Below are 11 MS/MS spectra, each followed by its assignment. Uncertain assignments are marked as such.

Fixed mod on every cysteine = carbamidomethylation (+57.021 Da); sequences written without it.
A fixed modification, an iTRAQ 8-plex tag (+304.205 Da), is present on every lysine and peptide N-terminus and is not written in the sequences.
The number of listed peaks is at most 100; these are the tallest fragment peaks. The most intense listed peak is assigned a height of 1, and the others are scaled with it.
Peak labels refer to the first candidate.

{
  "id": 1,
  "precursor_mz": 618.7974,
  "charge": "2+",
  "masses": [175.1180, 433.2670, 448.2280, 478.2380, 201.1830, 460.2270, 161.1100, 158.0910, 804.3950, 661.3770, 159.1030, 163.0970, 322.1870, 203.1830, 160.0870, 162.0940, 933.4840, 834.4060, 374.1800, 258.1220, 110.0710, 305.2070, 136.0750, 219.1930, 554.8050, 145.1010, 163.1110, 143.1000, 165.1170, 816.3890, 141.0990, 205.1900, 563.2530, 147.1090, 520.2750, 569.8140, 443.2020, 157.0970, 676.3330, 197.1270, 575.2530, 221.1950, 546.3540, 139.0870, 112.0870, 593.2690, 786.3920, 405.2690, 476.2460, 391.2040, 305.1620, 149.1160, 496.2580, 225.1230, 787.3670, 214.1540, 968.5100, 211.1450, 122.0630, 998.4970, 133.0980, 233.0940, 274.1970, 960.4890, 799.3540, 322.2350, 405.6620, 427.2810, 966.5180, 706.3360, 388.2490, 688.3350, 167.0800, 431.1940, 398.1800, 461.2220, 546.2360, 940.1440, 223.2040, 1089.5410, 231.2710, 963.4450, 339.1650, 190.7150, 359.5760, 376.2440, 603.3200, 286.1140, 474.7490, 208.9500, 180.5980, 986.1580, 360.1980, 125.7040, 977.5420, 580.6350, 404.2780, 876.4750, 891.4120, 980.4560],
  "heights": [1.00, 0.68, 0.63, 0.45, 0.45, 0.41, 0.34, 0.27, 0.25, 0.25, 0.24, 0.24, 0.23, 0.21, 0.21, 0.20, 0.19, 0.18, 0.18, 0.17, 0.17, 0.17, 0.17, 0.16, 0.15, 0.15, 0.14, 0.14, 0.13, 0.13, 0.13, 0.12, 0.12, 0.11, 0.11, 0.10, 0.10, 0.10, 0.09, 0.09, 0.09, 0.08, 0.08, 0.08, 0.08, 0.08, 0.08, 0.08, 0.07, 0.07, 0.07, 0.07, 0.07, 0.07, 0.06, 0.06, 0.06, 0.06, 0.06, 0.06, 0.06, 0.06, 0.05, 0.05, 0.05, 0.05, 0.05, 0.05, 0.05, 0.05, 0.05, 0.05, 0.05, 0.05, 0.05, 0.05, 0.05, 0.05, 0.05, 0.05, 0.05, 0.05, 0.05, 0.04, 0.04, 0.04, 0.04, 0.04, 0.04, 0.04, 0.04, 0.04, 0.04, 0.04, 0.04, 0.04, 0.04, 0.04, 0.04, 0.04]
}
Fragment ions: 112.0870 -> immonium R-NH3, 158.0910 -> y1-NH3, 175.1180 -> y1, 305.1620 -> y2-NH3, 322.1870 -> y2, 391.2040 -> y3-H3PO4, 405.2690 -> a1, 433.2670 -> b1, 478.2380 -> y4-H3PO4, 546.3540 -> b2, 569.8140 -> prec-H3PO4^2, 593.2690 -> y5-H3PO4, 661.3770 -> b3, 706.3360 -> y6-H3PO4
Proposed peptide: QIDSS[Phospho]FR
Match confidence: weak
Close rivals: QIDS[Phospho]SFR, very weak
The fragments leave the site open.
Precursor neutral mass: 1235.580 Da

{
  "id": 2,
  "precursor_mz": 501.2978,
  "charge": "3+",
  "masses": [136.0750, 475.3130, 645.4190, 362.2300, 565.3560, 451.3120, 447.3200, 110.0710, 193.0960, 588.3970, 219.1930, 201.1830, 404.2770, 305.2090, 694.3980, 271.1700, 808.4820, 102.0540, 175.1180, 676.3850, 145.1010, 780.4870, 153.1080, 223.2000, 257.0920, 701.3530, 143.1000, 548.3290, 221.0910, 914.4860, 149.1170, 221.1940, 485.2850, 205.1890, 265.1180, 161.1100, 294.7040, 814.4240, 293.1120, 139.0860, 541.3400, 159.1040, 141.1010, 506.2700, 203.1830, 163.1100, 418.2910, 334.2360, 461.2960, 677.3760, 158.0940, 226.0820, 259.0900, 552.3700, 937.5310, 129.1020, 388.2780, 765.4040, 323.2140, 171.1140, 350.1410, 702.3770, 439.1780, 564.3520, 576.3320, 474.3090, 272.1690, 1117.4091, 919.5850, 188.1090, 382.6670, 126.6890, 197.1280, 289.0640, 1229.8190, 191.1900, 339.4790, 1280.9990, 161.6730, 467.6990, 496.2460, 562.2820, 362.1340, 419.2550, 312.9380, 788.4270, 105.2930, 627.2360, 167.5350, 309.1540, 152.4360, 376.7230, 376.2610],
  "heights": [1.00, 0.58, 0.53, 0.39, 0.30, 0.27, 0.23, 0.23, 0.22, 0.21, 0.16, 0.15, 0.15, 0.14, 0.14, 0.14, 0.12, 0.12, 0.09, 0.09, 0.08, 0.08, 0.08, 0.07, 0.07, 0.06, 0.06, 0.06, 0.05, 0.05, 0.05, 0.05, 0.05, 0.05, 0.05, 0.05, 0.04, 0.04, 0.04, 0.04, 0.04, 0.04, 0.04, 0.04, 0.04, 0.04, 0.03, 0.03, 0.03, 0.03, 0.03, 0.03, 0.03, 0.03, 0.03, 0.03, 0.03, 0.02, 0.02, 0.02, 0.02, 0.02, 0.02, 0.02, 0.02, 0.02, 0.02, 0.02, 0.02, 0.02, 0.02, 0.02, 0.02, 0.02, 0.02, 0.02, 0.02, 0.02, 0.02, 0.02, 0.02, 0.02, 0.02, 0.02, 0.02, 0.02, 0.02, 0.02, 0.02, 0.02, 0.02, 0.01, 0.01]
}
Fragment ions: 102.0540 -> immonium E, 136.0750 -> immonium Y, 305.2090 -> tag ion, 419.2550 -> b1, 451.3120 -> y1, 548.3290 -> y2-NH3, 565.3560 -> y2, 645.4190 -> b3, 676.3850 -> y3-H2O, 677.3760 -> y3-NH3, 694.3980 -> y3, 780.4870 -> a4, 808.4820 -> b4, 937.5310 -> b5
Proposed peptide: NILYENK
Match confidence: moderate
Close rivals: none in contention
Precursor neutral mass: 1500.872 Da

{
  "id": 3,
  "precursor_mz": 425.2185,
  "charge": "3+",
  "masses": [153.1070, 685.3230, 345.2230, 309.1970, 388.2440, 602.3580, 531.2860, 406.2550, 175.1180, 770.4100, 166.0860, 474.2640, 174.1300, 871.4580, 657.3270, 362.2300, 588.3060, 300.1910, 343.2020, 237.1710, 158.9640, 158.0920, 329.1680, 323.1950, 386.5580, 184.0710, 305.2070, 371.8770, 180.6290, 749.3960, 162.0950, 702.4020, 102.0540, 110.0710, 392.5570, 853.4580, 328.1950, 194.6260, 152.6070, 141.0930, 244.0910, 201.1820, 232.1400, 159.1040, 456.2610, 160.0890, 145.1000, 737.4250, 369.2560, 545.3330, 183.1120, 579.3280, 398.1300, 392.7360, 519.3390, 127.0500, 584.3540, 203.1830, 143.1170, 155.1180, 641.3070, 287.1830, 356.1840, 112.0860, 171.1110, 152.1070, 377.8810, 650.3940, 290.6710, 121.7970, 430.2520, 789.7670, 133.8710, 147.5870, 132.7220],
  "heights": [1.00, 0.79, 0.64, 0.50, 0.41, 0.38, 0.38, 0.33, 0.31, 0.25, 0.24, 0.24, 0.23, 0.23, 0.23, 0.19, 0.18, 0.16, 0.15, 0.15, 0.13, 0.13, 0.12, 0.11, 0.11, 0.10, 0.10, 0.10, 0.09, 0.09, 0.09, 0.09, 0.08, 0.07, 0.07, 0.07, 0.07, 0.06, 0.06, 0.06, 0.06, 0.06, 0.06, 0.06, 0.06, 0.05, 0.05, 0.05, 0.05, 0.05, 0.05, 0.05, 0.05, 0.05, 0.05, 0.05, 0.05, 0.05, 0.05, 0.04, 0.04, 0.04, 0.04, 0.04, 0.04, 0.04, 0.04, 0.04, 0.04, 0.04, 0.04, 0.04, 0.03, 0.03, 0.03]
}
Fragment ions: 102.0540 -> immonium E, 112.0860 -> immonium R-NH3, 158.0920 -> y1-NH3, 175.1180 -> y1, 244.0910 -> int(GGE), 328.1950 -> y3-NH3, 329.1680 -> y7-H3PO4^2, 345.2230 -> y3, 392.5570 -> prec-H3PO4^3, 406.2550 -> b1, 474.2640 -> y4, 519.3390 -> b2, 531.2860 -> y5, 588.3060 -> y6, 657.3270 -> y7-H3PO4, 702.4020 -> b5-H3PO4, 770.4100 -> y8-H3PO4
Proposed peptide: TLS[Phospho]GGEGLR
Match confidence: very strong
Close rivals: none in contention
Formula: C43[13C]7H89N15[15N]O20P; Calculated mass: 1272.6382 Da; Precursor neutral mass: 1272.634 Da; Order not shown by the fragments: G7-L8

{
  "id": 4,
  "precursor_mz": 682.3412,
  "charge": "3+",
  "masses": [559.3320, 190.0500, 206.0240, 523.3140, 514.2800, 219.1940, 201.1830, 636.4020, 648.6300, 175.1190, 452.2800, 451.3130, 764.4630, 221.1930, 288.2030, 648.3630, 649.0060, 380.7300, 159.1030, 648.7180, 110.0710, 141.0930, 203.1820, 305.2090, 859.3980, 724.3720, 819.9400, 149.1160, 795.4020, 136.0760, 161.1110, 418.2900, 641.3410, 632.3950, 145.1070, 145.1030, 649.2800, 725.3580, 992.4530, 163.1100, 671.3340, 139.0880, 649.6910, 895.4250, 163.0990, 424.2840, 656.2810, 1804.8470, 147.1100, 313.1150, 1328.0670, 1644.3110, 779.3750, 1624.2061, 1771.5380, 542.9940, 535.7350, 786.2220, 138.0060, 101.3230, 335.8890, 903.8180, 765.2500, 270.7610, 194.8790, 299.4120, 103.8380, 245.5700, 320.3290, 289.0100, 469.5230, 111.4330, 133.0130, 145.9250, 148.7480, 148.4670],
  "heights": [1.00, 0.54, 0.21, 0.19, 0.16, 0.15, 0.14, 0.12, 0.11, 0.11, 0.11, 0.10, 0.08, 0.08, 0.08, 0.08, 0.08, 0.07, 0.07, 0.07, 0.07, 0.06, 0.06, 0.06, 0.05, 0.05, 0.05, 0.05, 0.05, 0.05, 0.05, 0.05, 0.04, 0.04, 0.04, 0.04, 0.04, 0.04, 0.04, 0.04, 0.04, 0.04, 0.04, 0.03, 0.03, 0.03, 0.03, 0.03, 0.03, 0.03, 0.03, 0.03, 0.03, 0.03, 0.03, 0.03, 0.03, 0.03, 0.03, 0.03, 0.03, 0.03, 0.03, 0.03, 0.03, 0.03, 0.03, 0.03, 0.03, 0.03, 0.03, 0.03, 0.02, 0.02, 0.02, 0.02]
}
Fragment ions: no ion series assigned
Proposed peptide: none found
Precursor neutral mass: 2044.002 Da

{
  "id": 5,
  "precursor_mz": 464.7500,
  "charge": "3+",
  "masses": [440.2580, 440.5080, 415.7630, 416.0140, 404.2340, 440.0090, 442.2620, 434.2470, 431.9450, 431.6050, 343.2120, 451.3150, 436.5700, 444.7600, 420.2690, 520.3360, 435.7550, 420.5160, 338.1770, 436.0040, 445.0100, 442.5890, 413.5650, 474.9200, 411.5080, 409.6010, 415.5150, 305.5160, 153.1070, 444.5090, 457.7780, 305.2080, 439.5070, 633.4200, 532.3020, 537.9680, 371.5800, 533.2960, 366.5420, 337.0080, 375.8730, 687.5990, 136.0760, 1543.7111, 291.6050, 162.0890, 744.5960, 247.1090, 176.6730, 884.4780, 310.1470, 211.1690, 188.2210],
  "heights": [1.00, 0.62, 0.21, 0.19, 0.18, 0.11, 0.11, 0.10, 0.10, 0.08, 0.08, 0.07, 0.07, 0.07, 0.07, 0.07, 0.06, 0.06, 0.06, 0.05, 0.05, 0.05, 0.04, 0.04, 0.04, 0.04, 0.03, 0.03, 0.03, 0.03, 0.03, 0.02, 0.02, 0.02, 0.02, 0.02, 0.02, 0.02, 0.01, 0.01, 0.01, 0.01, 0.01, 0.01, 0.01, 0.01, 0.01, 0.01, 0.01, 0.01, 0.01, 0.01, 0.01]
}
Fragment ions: no ion series assigned
Proposed peptide: not identified
Precursor neutral mass: 1391.228 Da

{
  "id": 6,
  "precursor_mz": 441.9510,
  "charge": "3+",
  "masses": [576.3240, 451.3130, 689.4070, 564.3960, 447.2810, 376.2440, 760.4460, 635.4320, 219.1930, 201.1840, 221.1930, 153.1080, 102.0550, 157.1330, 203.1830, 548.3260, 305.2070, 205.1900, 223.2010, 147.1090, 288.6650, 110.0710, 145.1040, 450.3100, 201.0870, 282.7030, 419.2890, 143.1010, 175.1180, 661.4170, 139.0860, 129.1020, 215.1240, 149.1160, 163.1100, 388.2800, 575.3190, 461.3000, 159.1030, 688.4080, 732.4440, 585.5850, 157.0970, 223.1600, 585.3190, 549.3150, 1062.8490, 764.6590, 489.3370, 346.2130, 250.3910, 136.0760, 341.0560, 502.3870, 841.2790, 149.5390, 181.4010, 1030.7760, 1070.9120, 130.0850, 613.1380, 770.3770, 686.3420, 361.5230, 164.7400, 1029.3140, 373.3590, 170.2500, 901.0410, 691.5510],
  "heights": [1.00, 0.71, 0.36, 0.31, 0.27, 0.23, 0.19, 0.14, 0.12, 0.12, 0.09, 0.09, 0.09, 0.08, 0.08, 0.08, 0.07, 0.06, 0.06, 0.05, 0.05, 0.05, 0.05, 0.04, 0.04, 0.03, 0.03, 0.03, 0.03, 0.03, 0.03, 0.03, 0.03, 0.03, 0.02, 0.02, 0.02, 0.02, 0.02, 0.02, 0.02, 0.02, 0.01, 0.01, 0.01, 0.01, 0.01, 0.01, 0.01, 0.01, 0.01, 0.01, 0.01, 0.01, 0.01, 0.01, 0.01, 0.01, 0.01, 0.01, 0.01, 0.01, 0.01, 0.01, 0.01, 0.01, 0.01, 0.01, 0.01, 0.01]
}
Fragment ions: 102.0550 -> immonium E, 282.7030 -> y2^2, 305.2070 -> tag ion, 376.2440 -> b1, 419.2890 -> a2, 447.2810 -> b2, 451.3130 -> y1, 548.3260 -> a3, 564.3960 -> y2, 576.3240 -> b3, 635.4320 -> y3, 689.4070 -> b4, 732.4440 -> a5, 760.4460 -> b5
Proposed peptide: AAELALK
Match confidence: strong
Close rivals: none in contention
Formula: C46[13C]14H106N14[15N]2O16; Calculated mass: 1322.8383 Da; Precursor neutral mass: 1322.831 Da; Order not shown by the fragments: none

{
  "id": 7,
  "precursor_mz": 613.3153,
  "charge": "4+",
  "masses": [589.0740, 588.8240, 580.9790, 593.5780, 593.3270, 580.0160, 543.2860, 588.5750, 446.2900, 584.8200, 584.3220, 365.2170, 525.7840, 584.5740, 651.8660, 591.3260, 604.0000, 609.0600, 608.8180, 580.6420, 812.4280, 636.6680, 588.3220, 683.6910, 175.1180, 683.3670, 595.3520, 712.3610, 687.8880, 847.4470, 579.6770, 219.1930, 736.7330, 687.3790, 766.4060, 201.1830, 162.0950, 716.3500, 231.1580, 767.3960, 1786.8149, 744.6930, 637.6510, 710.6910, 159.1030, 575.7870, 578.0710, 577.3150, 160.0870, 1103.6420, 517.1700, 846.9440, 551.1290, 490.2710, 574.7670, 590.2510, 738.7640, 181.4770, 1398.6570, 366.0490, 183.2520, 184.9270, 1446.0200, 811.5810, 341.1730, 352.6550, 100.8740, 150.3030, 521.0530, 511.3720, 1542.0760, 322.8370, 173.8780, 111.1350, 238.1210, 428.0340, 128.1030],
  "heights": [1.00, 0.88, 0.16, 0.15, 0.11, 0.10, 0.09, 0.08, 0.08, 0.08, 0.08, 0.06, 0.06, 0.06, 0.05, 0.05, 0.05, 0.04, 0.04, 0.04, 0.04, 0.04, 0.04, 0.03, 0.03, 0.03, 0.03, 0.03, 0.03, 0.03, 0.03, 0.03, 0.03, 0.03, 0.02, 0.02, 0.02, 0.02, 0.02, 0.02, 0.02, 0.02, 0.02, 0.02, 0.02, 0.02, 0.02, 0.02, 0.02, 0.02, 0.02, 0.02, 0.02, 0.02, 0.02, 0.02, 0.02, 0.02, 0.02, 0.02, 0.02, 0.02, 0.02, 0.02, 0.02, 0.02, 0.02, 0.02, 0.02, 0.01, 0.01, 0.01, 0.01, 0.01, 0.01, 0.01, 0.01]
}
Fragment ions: 175.1180 -> y1, 231.1580 -> b1^2, 365.2170 -> b4-H3PO4^2, 490.2710 -> b6-H3PO4^2, 525.7840 -> b7-H3PO4^2, 543.2860 -> y5, 574.7670 -> b7^2, 588.8240 -> prec-H3PO4^4, 589.0740 -> prec-H3PO4^4 13C, 608.8180 -> prec-H2O^4, 609.0600 -> prec-NH3^4, 636.6680 -> b11^3, 651.8660 -> y9^2, 687.3790 -> y10^2, 812.4280 -> y12^2, 846.9440 -> y13-H3PO4^2, 847.4470 -> y13-H3PO4^2 13C
Proposed peptide: RQAS[Phospho]SYAPTKEPSPSR
Match confidence: weak
Close rivals: none in contention
Precursor neutral mass: 2449.232 Da

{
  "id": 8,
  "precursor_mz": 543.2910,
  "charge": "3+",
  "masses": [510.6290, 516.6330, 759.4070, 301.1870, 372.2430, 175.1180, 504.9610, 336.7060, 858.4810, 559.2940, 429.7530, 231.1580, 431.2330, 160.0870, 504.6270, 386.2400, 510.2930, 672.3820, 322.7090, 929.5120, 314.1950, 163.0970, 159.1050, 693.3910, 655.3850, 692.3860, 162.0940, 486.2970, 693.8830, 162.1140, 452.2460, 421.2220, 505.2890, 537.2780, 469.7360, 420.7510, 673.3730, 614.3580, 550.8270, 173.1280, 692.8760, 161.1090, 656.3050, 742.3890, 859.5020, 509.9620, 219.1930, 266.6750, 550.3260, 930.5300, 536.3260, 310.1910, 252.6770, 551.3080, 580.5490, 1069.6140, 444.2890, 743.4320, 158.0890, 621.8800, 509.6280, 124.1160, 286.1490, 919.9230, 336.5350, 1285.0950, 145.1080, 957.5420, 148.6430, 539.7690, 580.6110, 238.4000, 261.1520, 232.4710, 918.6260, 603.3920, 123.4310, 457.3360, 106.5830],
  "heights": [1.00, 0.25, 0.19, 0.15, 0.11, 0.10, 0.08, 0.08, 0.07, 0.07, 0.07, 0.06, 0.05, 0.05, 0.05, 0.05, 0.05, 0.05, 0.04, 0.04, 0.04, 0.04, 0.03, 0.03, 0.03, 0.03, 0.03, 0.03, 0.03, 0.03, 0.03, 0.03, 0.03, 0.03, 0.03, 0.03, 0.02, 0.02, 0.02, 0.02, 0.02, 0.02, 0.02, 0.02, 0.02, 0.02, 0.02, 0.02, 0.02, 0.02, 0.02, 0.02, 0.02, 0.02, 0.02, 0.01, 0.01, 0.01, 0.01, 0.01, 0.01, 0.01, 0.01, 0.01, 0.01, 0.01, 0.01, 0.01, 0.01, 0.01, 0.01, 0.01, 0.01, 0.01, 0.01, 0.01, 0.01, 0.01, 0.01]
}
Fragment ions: 175.1180 -> y1, 231.1580 -> b1^2, 266.6750 -> b2^2, 286.1490 -> y2-NH3, 301.1870 -> b3-H3PO4^2, 336.7060 -> b4-H3PO4^2, 386.2400 -> b5-H3PO4^2, 421.2220 -> y7-NH3^2, 429.7530 -> b6-H3PO4^2, 431.2330 -> y3, 469.7360 -> b6-H2O^2, 486.2970 -> b7-H3PO4^2, 510.6290 -> prec-H3PO4^3, 537.2780 -> prec-H2O^3, 550.3260 -> b8-H3PO4^2, 550.8270 -> b8-H3PO4^2 13C, 559.2940 -> y4, 614.3580 -> b9-H3PO4^2, 672.3820 -> y5, 742.3890 -> y6-NH3, 759.4070 -> y6, 858.4810 -> y7, 929.5120 -> y8
Proposed peptide: RAS[Phospho]AVSLQQQR
Match confidence: very strong
Close rivals: none in contention
Formula: C57[13C]7H115N23[15N]O23P; Calculated mass: 1626.8510 Da; Precursor neutral mass: 1626.851 Da; Order not shown by the fragments: none

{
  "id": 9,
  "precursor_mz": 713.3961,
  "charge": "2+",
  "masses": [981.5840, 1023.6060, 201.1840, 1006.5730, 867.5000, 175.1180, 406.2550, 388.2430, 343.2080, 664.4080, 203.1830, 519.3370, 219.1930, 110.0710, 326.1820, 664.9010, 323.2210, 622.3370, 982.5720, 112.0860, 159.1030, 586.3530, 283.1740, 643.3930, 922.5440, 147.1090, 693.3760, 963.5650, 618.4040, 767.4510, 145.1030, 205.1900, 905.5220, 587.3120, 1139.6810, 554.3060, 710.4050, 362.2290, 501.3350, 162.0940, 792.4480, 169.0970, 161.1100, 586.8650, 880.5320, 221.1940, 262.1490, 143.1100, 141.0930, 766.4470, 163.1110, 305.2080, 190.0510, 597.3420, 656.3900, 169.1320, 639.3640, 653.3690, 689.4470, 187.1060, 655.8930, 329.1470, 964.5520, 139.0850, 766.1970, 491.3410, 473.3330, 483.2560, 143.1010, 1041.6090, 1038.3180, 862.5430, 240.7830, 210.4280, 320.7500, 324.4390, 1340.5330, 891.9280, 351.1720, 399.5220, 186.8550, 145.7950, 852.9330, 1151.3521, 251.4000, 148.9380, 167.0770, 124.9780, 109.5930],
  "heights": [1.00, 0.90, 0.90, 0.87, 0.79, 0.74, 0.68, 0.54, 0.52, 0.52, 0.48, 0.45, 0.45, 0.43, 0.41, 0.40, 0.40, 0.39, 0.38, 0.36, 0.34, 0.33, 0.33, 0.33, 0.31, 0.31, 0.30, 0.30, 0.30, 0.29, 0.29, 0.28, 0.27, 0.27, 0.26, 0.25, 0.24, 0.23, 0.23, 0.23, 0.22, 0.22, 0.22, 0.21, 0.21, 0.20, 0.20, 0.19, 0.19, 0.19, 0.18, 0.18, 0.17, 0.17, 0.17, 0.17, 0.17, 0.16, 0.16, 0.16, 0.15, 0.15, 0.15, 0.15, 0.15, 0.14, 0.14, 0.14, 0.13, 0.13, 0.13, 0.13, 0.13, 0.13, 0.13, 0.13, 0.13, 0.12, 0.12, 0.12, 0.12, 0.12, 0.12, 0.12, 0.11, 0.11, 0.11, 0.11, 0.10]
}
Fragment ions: 112.0860 -> immonium R-NH3, 175.1180 -> y1, 305.2080 -> tag ion, 326.1820 -> y3-NH3, 343.2080 -> y3, 406.2550 -> b1, 491.3410 -> a2, 501.3350 -> b2-H2O, 519.3370 -> b2, 618.4040 -> b3, 639.3640 -> y6-H3PO4, 664.4080 -> prec-H3PO4^2, 689.4470 -> b4, 710.4050 -> y7-H3PO4, 922.5440 -> y9-H3PO4
Proposed peptide: TLVAS[Phospho]ARPAR
Match confidence: moderate
Close rivals: none in contention
Precursor neutral mass: 1424.778 Da

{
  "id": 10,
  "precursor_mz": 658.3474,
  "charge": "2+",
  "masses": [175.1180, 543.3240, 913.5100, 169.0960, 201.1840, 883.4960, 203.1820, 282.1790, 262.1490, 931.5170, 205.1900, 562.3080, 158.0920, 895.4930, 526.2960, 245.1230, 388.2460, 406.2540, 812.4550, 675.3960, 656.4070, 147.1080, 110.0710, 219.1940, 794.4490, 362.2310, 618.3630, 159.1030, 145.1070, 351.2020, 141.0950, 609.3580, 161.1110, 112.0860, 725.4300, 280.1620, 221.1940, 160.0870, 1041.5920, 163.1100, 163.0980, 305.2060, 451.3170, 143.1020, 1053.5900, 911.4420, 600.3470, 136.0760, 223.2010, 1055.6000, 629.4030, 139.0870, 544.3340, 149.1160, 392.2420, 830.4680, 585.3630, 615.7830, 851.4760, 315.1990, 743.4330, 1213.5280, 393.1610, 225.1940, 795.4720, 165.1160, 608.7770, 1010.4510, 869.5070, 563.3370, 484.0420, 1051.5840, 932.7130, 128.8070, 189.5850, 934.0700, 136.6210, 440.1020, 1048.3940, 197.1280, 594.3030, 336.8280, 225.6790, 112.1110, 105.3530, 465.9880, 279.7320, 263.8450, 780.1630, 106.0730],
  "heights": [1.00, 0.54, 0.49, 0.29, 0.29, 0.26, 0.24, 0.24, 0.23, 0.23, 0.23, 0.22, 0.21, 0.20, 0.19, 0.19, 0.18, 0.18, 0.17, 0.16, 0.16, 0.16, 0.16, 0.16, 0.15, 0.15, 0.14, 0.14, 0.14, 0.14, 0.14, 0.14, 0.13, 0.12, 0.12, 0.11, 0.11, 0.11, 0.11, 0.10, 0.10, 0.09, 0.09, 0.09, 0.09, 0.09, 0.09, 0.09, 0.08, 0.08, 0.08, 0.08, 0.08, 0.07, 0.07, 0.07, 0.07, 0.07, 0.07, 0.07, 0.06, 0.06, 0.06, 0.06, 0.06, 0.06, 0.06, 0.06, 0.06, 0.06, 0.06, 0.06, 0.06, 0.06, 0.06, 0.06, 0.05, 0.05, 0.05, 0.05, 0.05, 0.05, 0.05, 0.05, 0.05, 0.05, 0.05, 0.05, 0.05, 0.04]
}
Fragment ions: 112.0860 -> immonium R-NH3, 158.0920 -> y1-NH3, 175.1180 -> y1, 245.1230 -> y2-NH3, 262.1490 -> y2, 282.1790 -> int(LPA), 406.2540 -> b1, 526.2960 -> y5-NH3, 543.3240 -> y5, 562.3080 -> b3-H3PO4, 609.3580 -> prec-H3PO4^2, 656.4070 -> y6, 675.3960 -> b4-H3PO4, 725.4300 -> y7-H3PO4, 812.4550 -> y8-H3PO4
Proposed peptide: TSS[Phospho]LPAISR
Match confidence: weak
Close rivals: TS[Phospho]SLPAISR, weak; T[Phospho]SSLPAISR, very weak
The fragments leave the site open.
Precursor neutral mass: 1314.680 Da

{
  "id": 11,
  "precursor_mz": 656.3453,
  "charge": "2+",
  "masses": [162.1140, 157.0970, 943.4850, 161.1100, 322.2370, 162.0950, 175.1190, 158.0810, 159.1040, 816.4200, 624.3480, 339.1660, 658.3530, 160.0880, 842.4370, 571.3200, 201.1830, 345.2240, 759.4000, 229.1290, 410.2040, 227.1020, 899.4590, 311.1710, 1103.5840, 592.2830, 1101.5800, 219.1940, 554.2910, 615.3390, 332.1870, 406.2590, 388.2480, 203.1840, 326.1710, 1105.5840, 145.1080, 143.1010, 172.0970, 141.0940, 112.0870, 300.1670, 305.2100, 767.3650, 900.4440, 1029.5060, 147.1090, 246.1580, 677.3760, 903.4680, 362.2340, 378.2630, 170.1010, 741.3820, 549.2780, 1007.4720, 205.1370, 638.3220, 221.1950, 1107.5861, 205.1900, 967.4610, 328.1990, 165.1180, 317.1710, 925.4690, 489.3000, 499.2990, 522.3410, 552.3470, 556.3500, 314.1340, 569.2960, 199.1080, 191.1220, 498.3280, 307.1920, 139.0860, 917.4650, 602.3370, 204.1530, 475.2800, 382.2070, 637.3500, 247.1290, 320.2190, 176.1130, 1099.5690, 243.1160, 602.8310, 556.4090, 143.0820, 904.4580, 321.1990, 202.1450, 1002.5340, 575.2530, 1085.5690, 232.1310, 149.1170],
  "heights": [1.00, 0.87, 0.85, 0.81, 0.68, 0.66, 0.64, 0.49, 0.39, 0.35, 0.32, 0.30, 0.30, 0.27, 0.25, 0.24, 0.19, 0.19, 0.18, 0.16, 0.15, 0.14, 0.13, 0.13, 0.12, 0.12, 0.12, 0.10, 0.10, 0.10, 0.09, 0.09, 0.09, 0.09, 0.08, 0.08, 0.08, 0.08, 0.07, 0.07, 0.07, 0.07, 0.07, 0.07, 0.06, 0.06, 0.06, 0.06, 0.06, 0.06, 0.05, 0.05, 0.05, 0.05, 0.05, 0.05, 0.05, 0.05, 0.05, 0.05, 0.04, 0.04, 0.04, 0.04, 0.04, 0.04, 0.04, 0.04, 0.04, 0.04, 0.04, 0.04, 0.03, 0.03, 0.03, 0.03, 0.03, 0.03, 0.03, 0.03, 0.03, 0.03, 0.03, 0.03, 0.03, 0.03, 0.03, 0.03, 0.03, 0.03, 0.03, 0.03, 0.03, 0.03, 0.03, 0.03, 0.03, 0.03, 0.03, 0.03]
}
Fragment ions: 112.0870 -> immonium R-NH3, 175.1190 -> y1, 229.1290 -> y2-NH3, 246.1580 -> y2, 305.2100 -> tag ion, 328.1990 -> y3-NH3, 345.2240 -> y3, 378.2630 -> a1, 406.2590 -> b1, 489.3000 -> b2-CH4SO, 554.2910 -> y5-NH3, 571.3200 -> y5, 624.3480 -> prec-CH4SO^2, 658.3530 -> y6, 677.3760 -> b4-CH4SO, 741.3820 -> b4, 759.4000 -> y7, 842.4370 -> y8-CH4SO, 903.4680 -> b6-CH4SO, 967.4610 -> b6
Proposed peptide: TM[Oxidation]TSPEVAR
Match confidence: strong
Close rivals: none in contention
Formula: C47[13C]7H94N15[15N]O19S; Calculated mass: 1310.6807 Da; Precursor neutral mass: 1310.676 Da; Order not shown by the fragments: P5-E6

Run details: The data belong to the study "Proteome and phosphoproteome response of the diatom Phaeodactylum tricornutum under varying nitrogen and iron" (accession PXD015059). organism=Phaeodactylum tricornutum. The digestion used trypsin. Instrument | LTQ Orbitrap Velos.